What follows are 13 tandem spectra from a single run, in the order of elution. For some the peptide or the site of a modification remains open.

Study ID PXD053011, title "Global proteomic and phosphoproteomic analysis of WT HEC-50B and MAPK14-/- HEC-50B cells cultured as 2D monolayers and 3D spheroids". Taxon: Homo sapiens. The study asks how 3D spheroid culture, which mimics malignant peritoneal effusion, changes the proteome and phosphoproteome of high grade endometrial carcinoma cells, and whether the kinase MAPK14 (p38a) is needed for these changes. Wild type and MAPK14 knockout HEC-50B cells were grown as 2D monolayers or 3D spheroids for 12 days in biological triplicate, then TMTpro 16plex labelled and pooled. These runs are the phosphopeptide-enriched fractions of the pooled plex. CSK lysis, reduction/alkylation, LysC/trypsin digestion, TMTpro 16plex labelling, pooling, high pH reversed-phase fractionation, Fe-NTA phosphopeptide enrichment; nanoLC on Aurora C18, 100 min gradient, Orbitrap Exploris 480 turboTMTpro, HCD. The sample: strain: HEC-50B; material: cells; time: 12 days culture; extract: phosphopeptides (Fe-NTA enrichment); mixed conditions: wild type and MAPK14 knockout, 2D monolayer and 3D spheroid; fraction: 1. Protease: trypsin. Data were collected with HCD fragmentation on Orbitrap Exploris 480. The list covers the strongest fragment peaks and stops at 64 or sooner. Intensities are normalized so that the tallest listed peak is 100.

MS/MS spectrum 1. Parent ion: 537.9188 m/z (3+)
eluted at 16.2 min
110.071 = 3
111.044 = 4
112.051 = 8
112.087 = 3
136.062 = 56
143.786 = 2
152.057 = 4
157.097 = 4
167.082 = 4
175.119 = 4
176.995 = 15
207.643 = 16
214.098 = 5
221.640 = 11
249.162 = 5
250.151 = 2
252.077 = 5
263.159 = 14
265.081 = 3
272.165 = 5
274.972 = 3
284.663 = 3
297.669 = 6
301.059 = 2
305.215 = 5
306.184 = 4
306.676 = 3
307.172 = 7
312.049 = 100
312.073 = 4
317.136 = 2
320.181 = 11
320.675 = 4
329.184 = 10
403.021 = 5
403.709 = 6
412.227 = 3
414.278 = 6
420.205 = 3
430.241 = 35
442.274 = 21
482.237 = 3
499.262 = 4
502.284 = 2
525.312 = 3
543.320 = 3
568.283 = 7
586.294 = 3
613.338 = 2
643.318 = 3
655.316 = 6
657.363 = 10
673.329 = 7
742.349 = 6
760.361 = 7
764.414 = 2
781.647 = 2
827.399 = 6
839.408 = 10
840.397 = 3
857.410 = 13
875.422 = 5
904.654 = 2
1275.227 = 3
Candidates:
* [+304.2071]-HTNPSSSS[+79.9663]PGTR | fairly high
Backbone bonds with an ion: 5 of 11
Identified fragments: 110.071: H immonium; 112.087: R-17 immonium; 175.119: y1; 221.640: b1^2; 263.159: b2-18^2; 272.165: b2^2; 305.215: whole tag; 320.181: b3-18^2; 320.675: b3-17^2; 329.184: b3^2; 412.227: y4-18; 414.278: a1; 430.241: y4; 442.274: b1; 499.262: y5-98; 525.312: b2-18; 543.320: b2; 586.294: y6-98; 657.363: b3; 673.329: y7-98; 760.361: y8-98; 857.410: y9-98

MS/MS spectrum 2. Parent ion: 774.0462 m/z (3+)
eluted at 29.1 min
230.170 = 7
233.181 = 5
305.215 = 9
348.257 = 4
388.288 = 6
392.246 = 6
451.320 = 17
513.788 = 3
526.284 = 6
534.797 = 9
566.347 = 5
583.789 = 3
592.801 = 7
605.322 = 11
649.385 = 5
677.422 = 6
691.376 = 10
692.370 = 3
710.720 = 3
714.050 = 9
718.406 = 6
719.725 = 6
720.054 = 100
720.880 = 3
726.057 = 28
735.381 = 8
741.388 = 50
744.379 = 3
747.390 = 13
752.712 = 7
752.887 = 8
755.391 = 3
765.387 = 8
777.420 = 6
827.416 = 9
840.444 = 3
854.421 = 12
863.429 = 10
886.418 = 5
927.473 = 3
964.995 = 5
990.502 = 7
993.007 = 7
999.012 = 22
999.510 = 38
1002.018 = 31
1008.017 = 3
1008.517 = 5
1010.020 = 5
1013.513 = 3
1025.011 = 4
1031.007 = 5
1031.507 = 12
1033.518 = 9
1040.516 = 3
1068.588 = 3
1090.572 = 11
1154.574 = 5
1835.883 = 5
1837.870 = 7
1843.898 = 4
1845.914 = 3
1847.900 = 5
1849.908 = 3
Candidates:
* [+304.2071]-SS[+79.9663]GSLGHRPSQEM[+15.9949]DK[+304.2071] | low
* [+304.2071]-SSGS[+79.9663]LGHRPSQEM[+15.9949]DK[+304.2071] | low
Positional isomers that this scan does not fully resolve.
Identified fragments (first sequence): 305.215: whole tag; 392.246: b1; 451.320: y1; 534.797: b8-98^2; 566.347: y2; 583.789: b8^2; 605.322: b4-98; 649.385: y3-64; 718.406: b5-98; 720.880: y10-64^2; 741.388: parent-98^3; 744.379: y10-17^2; 752.712: parent-64^3; 752.887: y10^2; 755.391: b12-98^2; 886.418: b14-98^2; 1068.588: b8-98; 1090.572: y7-64; 1154.574: y7

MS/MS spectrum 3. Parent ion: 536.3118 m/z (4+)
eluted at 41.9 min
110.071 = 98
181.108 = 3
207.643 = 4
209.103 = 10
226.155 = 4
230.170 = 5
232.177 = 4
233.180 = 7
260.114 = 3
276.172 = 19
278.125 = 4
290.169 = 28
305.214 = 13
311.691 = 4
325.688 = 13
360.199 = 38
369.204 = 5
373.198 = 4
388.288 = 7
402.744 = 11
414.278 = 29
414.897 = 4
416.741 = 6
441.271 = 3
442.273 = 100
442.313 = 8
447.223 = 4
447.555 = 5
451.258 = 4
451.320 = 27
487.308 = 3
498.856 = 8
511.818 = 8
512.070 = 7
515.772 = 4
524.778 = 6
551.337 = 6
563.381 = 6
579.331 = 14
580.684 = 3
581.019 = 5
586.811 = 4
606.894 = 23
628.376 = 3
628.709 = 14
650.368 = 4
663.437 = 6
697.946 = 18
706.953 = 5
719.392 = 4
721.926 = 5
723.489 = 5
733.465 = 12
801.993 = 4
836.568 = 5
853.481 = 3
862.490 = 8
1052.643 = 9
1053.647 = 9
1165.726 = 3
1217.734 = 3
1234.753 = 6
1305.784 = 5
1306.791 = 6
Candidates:
* [+304.2071]-HHAS[+79.9663]ISELK[+304.2071]K[+304.2071] | high
Backbone bonds with an ion: 9 of 9; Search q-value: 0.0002
Identified fragments: 110.071: H immonium; 181.108: internal HA-28; 209.103: internal HA; 290.169: b2^2; 305.214: whole tag; 325.688: b3^2; 360.199: b4-98^2; 414.278: a1; 416.741: b5-98^2; 442.273: b1; 442.313: y2^2; 451.320: y1; 498.856: y3^2; 511.818: parent-98^4; 512.070: parent-98^4 M+1; 524.778: b7-98^2; 551.337: a2; 563.381: y4^2; 579.331: b2; 606.894: y5^2; 650.368: b3; 663.437: y6^2; 697.946: y7-98^2; 719.392: b4-98; 733.465: y8-98^2; 801.993: y9-98^2

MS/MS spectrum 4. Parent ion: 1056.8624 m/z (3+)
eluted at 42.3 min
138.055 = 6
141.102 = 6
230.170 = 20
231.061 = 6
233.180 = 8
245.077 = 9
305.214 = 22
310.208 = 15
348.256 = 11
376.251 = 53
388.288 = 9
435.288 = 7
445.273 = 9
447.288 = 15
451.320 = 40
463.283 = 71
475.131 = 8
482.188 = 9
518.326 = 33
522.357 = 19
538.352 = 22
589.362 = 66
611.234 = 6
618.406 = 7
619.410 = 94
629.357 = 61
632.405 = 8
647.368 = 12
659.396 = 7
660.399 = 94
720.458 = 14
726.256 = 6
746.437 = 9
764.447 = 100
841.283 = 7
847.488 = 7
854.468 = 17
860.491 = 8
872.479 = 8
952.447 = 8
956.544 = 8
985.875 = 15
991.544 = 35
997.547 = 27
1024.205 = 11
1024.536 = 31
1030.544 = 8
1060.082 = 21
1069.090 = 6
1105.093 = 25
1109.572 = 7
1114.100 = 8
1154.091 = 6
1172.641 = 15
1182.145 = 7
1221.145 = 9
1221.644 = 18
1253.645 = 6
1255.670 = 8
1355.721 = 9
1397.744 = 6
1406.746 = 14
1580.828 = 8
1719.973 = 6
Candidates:
* [+304.2071]-ASPS[+79.9663]PQPSSQPLQIHRQT[+79.9663]PESK[+304.2071] | fairly high
Backbone bonds with an ion: 6 of 21
Identified fragments: 305.214: whole tag; 348.256: a1; 376.251: b1; 435.288: a2; 445.273: b2-18; 451.320: y1; 463.283: b2; 538.352: y2; 629.357: b4-98; 746.437: y4-18; 764.447: y4; 847.488: y5-98; 854.468: b6-98; 860.491: y12-98^2; 952.447: b6; 1024.205: parent-98^3; 1024.536: parent-98^3 M+1; 1060.082: y16-98^2; 1154.091: b18-98^2; 1172.641: y18-98^2; 1253.645: b10-98; 1719.973: y12-98

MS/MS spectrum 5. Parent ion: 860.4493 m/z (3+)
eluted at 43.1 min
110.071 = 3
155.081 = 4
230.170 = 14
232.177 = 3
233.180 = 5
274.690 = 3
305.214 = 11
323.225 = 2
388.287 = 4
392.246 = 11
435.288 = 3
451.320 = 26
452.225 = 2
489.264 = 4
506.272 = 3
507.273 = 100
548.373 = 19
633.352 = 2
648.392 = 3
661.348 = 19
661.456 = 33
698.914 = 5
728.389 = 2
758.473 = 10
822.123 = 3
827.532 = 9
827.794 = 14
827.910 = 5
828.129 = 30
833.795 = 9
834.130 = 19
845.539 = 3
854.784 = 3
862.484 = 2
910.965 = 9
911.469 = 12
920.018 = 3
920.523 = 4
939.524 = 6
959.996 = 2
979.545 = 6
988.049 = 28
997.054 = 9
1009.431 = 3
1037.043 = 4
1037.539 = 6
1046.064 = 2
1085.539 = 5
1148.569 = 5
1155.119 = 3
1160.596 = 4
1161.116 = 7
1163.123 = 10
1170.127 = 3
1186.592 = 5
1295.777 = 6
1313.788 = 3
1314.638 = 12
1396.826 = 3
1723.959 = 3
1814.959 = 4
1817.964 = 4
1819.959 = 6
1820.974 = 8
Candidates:
* [+304.2071]-SDPGPPTETPSQRPS[+79.9663]PLK[+304.2071] | low
* [+304.2071]-SDPGPPTETPS[+79.9663]QRPSPLK[+304.2071] | very low
Positional isomers that this scan does not fully resolve.
Identified fragments (first sequence): 155.081: internal PG; 305.214: whole tag; 392.246: b1; 451.320: y1; 489.264: b2-18; 507.273: b2; 633.352: a4; 648.392: y9-98^2; 661.348: b4; 661.456: y3; 698.914: y10-98^2; 827.532: y5-98; 827.794: parent-98^3; 827.910: b13^2; 828.129: parent-98^3 M+1; 854.784: parent-17^3; 862.484: y13-98^2; 910.965: b15-98^2; 911.469: y13^2; 939.524: y15-98^2; 959.996: y14^2; 988.049: y16-98^2; 1037.043: y16^2; 1037.539: y16^2 M+1; 1085.539: b8; 1186.592: b9; 1295.777: y9-98; 1396.826: y10-98; 1723.959: y13-98

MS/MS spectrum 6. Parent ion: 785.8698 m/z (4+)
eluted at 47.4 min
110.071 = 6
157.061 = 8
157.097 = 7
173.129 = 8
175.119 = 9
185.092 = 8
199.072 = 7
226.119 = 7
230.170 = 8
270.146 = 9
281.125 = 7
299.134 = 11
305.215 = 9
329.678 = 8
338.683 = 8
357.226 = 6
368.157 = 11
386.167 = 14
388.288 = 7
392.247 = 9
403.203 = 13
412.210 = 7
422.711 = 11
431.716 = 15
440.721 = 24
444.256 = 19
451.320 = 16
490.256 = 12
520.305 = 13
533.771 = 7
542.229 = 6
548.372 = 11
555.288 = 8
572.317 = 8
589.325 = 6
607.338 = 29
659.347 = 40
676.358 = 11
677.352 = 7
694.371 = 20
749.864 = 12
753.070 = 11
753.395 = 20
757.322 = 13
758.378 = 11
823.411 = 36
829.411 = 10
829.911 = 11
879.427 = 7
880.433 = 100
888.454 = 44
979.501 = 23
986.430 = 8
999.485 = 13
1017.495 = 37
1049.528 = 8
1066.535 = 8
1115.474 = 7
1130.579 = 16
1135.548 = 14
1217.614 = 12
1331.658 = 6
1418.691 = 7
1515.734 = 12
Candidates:
* [+304.2071]-SQSSEGVSSLSSSPSNSLETQSQSLS[+79.9663]R | fairly high
* [+304.2071]-SQSSEGVSSLSSSPSNSLETQSQS[+79.9663]LSR | very low
Positional isomers that this scan does not fully resolve.
Backbone bonds with an ion: 13 of 26
Identified fragments (first sequence): 157.097: internal GV; 175.119: y1; 185.092: internal SP; 281.125: internal PSN-18; 299.134: internal PSN; 305.215: whole tag; 357.226: y3-98; 386.167: internal SPSN; 392.247: b1; 444.256: y4-98; 520.305: b2; 542.229: y4; 572.317: y5-98; 589.325: b3-18; 607.338: b3; 659.347: y6-98; 676.358: b4-18; 694.371: b4; 757.322: y6; 758.378: y14-98^2; 823.411: b5; 880.433: b6; 888.454: y8-98; 979.501: b7; 986.430: y8; 1017.495: y9-98; 1066.535: b8; 1115.474: y9; 1130.579: y10-98; 1135.548: b9-18; 1217.614: y11-98; 1331.658: y12-98; 1418.691: y13-98; 1515.734: y14-98

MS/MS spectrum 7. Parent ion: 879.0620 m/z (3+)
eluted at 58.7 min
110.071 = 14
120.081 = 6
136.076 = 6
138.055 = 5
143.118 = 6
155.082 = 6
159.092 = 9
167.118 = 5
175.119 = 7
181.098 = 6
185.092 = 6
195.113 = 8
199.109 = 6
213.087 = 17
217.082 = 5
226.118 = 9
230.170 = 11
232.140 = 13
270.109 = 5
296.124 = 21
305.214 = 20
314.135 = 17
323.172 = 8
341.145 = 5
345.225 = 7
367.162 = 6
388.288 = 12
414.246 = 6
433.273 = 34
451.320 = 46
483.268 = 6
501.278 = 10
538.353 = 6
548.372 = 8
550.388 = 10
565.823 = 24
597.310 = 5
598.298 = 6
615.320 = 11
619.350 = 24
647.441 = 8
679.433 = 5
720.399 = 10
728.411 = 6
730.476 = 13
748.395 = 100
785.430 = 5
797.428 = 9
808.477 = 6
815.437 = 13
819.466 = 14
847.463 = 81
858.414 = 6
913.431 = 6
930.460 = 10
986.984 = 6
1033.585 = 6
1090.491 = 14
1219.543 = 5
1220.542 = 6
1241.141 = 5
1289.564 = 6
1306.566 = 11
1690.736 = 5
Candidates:
* [+304.2071]-QWEVPDTASEC[+57.0215]DSLNSS[+79.9663]IGR | fairly high
* [+304.2071]-QWEVPDTASEC[+57.0215]DSLNS[+79.9663]SIGR | very low
Positional isomers that this scan does not fully resolve.
Backbone bonds with an ion: 7 of 19
Identified fragments (first sequence): 159.092: W immonium; 175.119: y1; 185.092: internal PD-28; 213.087: internal PD; 217.082: internal DT; 232.140: y2; 296.124: internal PDT-18; 305.214: whole tag; 314.135: internal PDT; 345.225: y3; 414.246: y4-98; 433.273: b1; 501.278: y5-98; 615.320: y6-98; 619.350: b2; 720.399: a3; 728.411: y7-98; 748.395: b3; 815.437: y8-98; 819.466: a4; 847.463: b4; 930.460: y9-98; 1090.491: y10-98; 1219.543: y11-98; 1220.542: y11-98 M+1; 1306.566: y12-98; 1690.736: y16-98

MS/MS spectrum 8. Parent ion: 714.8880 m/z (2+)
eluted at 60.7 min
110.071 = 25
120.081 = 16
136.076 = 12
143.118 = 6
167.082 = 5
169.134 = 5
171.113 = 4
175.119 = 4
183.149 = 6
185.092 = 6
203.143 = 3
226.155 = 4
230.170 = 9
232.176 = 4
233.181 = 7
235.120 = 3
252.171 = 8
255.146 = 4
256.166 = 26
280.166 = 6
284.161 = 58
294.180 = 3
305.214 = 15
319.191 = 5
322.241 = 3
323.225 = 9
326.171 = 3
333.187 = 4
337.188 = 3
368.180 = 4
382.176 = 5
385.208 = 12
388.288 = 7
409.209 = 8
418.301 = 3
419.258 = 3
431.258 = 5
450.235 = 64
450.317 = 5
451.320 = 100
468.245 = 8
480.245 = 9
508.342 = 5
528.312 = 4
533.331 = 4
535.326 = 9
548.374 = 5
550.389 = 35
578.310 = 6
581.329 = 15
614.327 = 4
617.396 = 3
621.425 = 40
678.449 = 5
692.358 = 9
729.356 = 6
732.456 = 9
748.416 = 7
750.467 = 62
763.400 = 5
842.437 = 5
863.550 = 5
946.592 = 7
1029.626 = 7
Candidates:
* [+42.0106]-AGITT[+79.9663]IEAVK[+304.2071] | high
Backbone bonds with an ion: 7 of 9; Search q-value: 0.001
Identified fragments: 143.118: internal GI-28; 171.113: internal GI; 256.166: a3; 284.161: b3; 305.214: whole tag; 385.208: b4; 451.320: y1; 468.245: b5-98; 550.389: y2; 581.329: b6-98; 621.425: y3; 732.456: y4-18; 750.467: y4; 863.550: y5; 946.592: y6-98

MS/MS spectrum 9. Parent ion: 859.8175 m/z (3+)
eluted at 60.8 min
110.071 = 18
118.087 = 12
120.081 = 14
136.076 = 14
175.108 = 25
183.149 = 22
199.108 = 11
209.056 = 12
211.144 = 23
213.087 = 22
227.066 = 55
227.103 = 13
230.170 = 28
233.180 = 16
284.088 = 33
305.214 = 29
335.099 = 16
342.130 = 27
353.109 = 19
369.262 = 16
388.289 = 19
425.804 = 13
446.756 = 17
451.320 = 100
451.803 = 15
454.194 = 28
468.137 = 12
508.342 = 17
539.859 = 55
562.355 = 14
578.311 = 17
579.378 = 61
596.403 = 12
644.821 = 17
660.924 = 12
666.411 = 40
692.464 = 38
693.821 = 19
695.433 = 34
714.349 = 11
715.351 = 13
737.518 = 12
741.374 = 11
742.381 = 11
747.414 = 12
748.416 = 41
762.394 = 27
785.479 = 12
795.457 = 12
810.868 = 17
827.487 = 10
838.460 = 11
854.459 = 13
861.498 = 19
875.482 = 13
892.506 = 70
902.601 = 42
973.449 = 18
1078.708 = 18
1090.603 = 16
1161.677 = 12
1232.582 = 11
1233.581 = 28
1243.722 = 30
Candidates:
* [+304.2071]-K[+304.2071]LIDLES[+79.9663]PTPESQK[+304.2071] | high
Backbone bonds with an ion: 11 of 13
Identified fragments: 305.214: whole tag; 369.262: b1^2; 425.804: b2^2; 446.756: y5^2; 451.320: y1; 539.859: b4^2; 562.355: y2-17; 579.378: y2; 596.403: b5^2; 660.924: b6^2; 666.411: y3; 693.821: y9^2; 695.433: b7-98^2; 737.518: b1; 795.457: y4; 875.482: y5-17; 892.506: y5; 1078.708: b4; 1090.603: y7

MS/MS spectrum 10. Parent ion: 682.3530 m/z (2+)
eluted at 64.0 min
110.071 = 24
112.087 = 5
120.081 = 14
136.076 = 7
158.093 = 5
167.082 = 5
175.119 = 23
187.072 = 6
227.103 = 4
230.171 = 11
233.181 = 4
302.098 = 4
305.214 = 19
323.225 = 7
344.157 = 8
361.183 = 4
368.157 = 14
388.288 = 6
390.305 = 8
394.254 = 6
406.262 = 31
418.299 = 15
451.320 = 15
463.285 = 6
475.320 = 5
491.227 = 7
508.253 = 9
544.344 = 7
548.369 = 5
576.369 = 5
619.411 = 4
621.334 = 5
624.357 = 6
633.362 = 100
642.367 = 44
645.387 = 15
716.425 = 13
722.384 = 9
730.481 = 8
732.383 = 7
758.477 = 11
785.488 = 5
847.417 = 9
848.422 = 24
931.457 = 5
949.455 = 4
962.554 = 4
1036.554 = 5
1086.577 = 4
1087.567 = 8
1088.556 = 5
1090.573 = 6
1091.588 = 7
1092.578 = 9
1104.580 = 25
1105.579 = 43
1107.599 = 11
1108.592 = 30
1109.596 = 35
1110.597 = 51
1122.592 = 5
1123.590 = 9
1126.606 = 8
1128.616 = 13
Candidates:
* [+304.2071]-IGS[+79.9663]TIFGER | high
Backbone bonds with an ion: 7 of 8; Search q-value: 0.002
Identified fragments: 112.087: R-17 immonium; 120.081: F immonium; 158.093: y1-17; 175.119: y1; 305.214: whole tag; 344.157: y3-17; 361.183: y3; 390.305: a1; 418.299: b1; 475.320: b2; 491.227: y4-17; 508.253: y4; 544.344: b3-98; 621.334: y5; 633.362: parent-98^2; 645.387: b4-98; 722.384: y6; 758.477: b5-98; 848.422: y8-98; 962.554: b7-98

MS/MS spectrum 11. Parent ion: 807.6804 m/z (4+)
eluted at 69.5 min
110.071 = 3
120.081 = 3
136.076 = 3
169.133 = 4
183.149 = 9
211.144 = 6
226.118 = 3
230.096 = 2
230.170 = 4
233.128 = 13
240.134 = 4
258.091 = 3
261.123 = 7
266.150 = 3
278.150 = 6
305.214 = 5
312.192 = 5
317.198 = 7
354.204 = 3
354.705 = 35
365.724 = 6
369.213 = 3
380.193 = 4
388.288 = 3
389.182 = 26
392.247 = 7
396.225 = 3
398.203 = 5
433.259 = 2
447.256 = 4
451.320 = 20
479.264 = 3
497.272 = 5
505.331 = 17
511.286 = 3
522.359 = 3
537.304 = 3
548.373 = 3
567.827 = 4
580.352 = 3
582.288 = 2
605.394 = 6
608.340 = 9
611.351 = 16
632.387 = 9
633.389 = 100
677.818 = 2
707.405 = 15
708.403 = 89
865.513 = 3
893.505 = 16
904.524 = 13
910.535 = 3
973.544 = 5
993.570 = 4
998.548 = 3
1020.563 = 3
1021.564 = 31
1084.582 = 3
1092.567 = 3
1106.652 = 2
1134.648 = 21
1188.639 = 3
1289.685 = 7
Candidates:
* [+304.2071]-SIQPYQIPITGPAAVTSQS[+79.9663]PVPC[+57.0215]K[+304.2071] | fairly high
Backbone bonds with an ion: 10 of 23
Identified fragments: 136.076: Y immonium; 183.149: internal IP-28; 211.144: internal IP; 226.118: internal QP; 230.096: internal PC[+57.0215]-28; 233.128: internal PY-28; 240.134: internal PAA; 258.091: internal PC[+57.0215]; 261.123: internal PY; 305.214: whole tag; 312.192: internal PIT; 354.705: y3^2; 369.213: internal PITG; 389.182: internal QPY; 392.247: b1; 451.320: y1; 505.331: b2; 537.304: internal PITGPA; 605.394: a3; 611.351: y2; 633.389: b3; 708.403: y3; 865.513: a5; 893.505: b5; 904.524: y5; 973.544: y6-98; 993.570: a6; 998.548: y17-98^2; 1021.564: b6; 1106.652: a7; 1134.648: b7; 1188.639: y8-98; 1289.685: y9-98

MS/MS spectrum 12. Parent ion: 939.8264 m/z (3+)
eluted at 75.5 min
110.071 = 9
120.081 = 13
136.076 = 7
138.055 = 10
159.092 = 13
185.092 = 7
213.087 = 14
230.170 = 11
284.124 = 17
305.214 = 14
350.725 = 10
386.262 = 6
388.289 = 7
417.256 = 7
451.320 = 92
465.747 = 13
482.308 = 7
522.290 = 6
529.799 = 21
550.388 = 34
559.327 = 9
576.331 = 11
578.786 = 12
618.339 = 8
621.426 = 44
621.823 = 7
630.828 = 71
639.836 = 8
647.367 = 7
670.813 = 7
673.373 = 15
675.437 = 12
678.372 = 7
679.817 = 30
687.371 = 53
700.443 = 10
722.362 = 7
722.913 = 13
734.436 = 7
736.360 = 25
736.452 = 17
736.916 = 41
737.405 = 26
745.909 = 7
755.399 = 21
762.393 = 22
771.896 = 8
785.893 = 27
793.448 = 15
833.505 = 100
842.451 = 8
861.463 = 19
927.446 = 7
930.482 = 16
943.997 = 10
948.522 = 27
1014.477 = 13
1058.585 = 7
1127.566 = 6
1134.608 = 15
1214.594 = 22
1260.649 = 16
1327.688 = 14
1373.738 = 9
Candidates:
* [+304.2071]-GRIS[+79.9663]VGSDSDLVIWDPDAVK[+304.2071] | fairly high
* [+304.2071]-GRISVGS[+79.9663]DSDLVIWDPDAVK[+304.2071] | very low
Positional isomers that this scan does not fully resolve.
Backbone bonds with an ion: 10 of 19; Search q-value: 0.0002
Identified fragments (first sequence): 159.092: W immonium; 185.092: internal DP-28; 213.087: internal DP; 284.124: internal PDA; 305.214: whole tag; 350.725: b4-98^2; 417.256: y5^2; 451.320: y1; 529.799: b8-98^2; 550.388: y2; 578.786: b8^2; 621.426: y3; 630.828: b10-98^2; 670.813: b10-18^2; 679.817: b10^2; 687.371: b11-98^2; 700.443: b4-98; 736.360: b11^2; 736.452: y4; 785.893: b12^2; 793.448: b13-98^2; 833.505: y5; 943.997: b15-98^2; 1058.585: b8-98; 1134.608: y7; 1260.649: b10-98; 1373.738: b11-98
Probable second peptide in the scan: [+304.2071]-DGVADVSIEDSVISLSGDHC[+57.0215]IIGR [z=3] - 576.331: b3; 618.339: y5; 647.367: b4; 755.399: y6; 762.393: b5; 861.463: b6; 927.446: y8; 1014.477: y9; 1127.566: y10; 1214.594: y11

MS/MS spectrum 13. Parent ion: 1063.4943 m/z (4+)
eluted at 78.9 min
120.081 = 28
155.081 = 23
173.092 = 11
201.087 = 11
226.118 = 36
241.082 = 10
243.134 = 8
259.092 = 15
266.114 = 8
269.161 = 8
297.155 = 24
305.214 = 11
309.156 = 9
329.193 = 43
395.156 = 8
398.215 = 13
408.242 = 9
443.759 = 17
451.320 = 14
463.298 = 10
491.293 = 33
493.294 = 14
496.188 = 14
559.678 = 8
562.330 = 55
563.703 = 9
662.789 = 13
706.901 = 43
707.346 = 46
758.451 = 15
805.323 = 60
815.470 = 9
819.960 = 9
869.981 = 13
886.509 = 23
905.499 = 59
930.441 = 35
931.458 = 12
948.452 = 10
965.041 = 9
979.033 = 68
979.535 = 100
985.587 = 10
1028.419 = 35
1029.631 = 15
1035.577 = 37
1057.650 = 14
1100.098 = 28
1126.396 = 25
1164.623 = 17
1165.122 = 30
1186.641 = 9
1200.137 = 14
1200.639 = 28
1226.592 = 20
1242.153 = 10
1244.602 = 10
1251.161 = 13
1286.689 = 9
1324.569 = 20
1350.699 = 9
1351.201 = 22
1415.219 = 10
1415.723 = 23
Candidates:
* [+304.2071]-WAPVGAVAEARPGATAFLEEATAEEPGAAPGS[+79.9663]PPDS[+79.9663]PGR | fairly high
Backbone bonds with an ion: 20 of 38; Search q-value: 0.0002
Identified fragments: 120.081: F immonium; 155.081: internal PG; 173.092: internal AT; 201.087: internal AE; 226.118: internal PGA; 241.082: internal EE-18; 243.134: internal LE; 259.092: internal EE; 297.155: internal PGAA; 305.214: whole tag; 329.193: y3; 398.215: y4-98; 463.298: a1; 491.293: b1; 496.188: y4; 562.330: b2; 563.703: y10^2; 662.789: y14-98^2; 706.901: b11^2; 707.346: y7-98; 758.451: b4; 805.323: y7; 815.470: b5; 869.981: b15^2; 886.509: b6; 905.499: b16^2; 979.033: b17^2; 979.535: b17^2 M+1; 985.587: b7; 1028.419: y10-98; 1035.577: b18^2; 1100.098: b19^2; 1126.396: y10; 1164.623: b20^2; 1165.122: b20^2 M+1; 1200.137: b21^2; 1200.639: b21^2 M+1; 1242.153: b22-17^2; 1324.569: y14-98; 1350.699: b24^2; 1351.201: b24^2 M+1; 1415.219: b25^2; 1415.723: b25^2 M+1